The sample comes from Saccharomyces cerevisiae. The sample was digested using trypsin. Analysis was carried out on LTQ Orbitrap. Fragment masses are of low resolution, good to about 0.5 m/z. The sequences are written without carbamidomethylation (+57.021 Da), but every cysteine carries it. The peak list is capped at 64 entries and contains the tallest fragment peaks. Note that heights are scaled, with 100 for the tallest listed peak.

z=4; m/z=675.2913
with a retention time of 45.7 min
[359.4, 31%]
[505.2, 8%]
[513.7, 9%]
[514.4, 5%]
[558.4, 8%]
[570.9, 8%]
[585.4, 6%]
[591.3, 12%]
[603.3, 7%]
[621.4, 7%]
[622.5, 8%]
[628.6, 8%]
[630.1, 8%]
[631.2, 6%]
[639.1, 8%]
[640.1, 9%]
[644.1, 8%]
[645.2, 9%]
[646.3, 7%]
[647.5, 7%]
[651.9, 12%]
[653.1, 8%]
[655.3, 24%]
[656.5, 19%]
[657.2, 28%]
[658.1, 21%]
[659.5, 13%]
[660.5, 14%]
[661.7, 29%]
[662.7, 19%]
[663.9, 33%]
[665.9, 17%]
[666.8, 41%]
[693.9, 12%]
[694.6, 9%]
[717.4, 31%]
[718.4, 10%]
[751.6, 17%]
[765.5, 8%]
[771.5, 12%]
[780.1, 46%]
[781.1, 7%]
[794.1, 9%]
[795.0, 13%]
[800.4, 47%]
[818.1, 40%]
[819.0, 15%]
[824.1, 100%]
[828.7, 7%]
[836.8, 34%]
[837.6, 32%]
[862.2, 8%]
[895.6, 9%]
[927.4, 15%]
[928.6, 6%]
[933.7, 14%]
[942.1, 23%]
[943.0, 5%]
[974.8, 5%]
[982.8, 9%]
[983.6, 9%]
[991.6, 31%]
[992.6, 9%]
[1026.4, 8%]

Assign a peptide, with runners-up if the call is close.
* NDASSHEGEVNGDSRPDDVPETNEK (confidence 99%)

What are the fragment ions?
{"y23+++": 824.1, "y22+++": 800.4, "y14++": 780.1, "y15++": 836.8, "y6": 717.4, "b19++": 991.6, "y6++": 359.4, "b13++": 657.2, "b18++ or y17-H2O++": 942.1, "y13++": 751.6, "b9": 927.4, "y12++ or b20+++": 693.9, "y6 isotope": 718.4, "b11++": 570.9, "y15+++": 558.4, "y24+++": 862.2, "b10": 1026.4, "y5-NH3": 603.3}

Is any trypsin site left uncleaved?
No, none.

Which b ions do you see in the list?
b9, b10, b11, b13 and b19.

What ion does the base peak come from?
The identity of the m/z 824.1 peak is y23+++: the last 23 residues (ASSHEGEVNGDSRPDDVPETNEK), charge 3+.

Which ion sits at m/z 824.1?
Identity of m/z 824.1: y23+++ - the last 23 residues (ASSHEGEVNGDSRPDDVPETNEK), charge 3+.